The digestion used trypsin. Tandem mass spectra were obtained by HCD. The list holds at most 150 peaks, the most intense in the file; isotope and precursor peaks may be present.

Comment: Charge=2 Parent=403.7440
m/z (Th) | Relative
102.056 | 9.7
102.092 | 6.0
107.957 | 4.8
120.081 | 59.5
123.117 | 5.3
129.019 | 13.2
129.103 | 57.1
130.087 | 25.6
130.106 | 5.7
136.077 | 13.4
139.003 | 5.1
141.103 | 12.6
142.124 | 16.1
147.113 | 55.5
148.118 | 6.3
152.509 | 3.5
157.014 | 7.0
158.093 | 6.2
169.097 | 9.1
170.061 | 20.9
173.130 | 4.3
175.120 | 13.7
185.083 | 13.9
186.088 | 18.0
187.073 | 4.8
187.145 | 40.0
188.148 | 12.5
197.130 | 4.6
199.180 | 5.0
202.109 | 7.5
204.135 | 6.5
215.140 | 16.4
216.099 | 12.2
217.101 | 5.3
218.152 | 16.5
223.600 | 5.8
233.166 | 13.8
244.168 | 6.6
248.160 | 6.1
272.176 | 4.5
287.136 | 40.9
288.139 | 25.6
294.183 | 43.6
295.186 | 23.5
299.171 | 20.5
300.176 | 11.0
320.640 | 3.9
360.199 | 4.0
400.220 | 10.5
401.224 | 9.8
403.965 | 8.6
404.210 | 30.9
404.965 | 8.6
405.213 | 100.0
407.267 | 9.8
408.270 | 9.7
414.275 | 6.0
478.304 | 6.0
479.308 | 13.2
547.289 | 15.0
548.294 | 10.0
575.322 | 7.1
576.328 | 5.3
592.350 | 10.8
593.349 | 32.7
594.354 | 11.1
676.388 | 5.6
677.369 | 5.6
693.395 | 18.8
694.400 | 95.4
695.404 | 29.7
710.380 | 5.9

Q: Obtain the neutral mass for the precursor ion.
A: Applying (m/z − 1.00728) × 2 yields 805.473 Da.

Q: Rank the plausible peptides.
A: ITNALFK
Match probability: 99%
Alternative assignments: -

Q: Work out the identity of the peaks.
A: y1 (147.113), y2 (294.183), y3 (407.267), y4 (478.304), y5 (592.350), y6 (693.395), b2 (215.140), b4 (400.220), y1-H2O (129.103), y1-NH3 (130.087), y5-NH3 (575.322), b2-H2O (197.130), a2 (187.145), internal TNA (287.136), internal NAL (299.171), imm(F) (120.081), y1-H2O isotope (130.106), y1 isotope (148.118), a2 isotope (188.148), y5-NH3 isotope (576.328)

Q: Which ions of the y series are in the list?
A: y1, y2, y3, y4, y5 and y6.